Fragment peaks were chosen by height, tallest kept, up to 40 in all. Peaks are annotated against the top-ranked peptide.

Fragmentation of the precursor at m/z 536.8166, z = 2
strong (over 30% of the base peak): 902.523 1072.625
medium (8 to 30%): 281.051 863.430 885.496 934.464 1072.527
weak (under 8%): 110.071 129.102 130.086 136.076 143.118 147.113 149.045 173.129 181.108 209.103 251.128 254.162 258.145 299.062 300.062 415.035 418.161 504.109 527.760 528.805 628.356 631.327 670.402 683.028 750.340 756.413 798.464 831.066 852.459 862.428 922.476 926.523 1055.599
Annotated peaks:
- 129.102: y1-H2O
- 130.086: y1-NH3
- 143.118: a2
- 147.113: y1
- 258.145: y2-NH3
- 628.356: internal PRFVQ
- 670.402: b6
- 756.413: internal PRFVQQ
- 798.464: b7
- 885.496: y7-NH3
- 902.523: y7
- 926.523: b8
- 1072.625: precursor
Putative peptide: AVPRFVQQK
Confidence in the match: firm, 99%
Molecular formula: C49H81N15O12; Precursor error: -0.2 ppm; Matched intensity: 61%; Backbone bonds with an ion: 4 of 8; Source protein: Sphingomyelin phosphodiesterase 4 (SMPD4, Q9NXE4); Location: 407-415; Species: Homo sapiens; Order taken from the database: A1-V2, P3-V6

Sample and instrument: Taxon: Homo sapiens. The sample: material: primary tumor tissue (colon); clinical group: gastrointestinal stromal tumor; extract: HLA class I peptides (W6/32 immunoprecipitation). The peptides were analyzed without enzymatic digestion. Analysis was carried out on Orbitrap Ascend.